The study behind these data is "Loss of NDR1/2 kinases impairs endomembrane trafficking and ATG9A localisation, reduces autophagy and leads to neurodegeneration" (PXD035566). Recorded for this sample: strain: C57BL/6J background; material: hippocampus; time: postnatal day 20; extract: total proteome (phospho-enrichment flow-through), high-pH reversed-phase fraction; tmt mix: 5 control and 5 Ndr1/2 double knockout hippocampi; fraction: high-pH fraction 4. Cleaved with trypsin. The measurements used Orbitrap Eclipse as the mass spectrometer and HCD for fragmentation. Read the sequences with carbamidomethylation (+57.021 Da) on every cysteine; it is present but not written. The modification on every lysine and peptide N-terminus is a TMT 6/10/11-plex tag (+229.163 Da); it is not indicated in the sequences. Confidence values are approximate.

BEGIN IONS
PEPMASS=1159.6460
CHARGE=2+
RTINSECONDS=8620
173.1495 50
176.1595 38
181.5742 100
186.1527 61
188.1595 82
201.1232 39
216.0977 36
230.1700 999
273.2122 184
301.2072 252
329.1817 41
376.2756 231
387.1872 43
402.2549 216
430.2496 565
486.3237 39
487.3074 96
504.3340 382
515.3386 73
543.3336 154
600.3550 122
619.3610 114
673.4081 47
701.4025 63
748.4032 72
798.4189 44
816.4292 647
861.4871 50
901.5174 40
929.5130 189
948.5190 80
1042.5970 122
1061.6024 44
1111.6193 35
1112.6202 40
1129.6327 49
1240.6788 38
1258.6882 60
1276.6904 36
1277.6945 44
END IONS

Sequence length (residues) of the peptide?
17 residues long.

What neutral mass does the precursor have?
That works out to 2317.277 Da: (m/z − 1.00728) × 2.

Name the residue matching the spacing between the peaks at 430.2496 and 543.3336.
Gap of 113.0840 observed, consistent with residue mass 113.0841 for leucine or isoleucine (L/I).

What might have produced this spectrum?
AELGTDLLSQLSLEDQK
How sure: 99%

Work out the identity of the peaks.
m/z 201.1232: int LS
m/z 216.0977: int SQ
m/z 230.1700: whole tag
m/z 273.2122: a1
m/z 301.2072: b1
m/z 329.1817: int LSQ
m/z 376.2756: y1
m/z 387.1872: int LGTD
m/z 402.2549: a2
m/z 430.2496: b2
m/z 486.3237: y2-H2O
m/z 487.3074: y2-NH3
m/z 504.3340: y2
m/z 515.3386: a3
m/z 543.3336: b3
m/z 600.3550: b4
m/z 619.3610: y3
m/z 673.4081: a5
m/z 701.4025: b5
m/z 748.4032: y4
m/z 798.4189: b6-H2O
m/z 816.4292: b6
m/z 861.4871: y5
m/z 901.5174: a7
m/z 929.5130: b7
m/z 948.5190: y6
m/z 1042.5970: b8
m/z 1061.6024: y7
m/z 1111.6193: b9-H2O
m/z 1112.6202: b9-H2O M+1
m/z 1129.6327: b9
m/z 1258.6882: y9-H2O
m/z 1276.6904: y9
m/z 1277.6945: y9 M+1

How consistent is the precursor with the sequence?
-0.3 ppm, based on a calculated m/z of 1159.6464.

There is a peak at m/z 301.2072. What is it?
It is b1 at m/z 301.2072: the first residue (A), charge 1+.

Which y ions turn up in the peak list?
y1, y2, y3, y4, y5, y6, y7 and y9.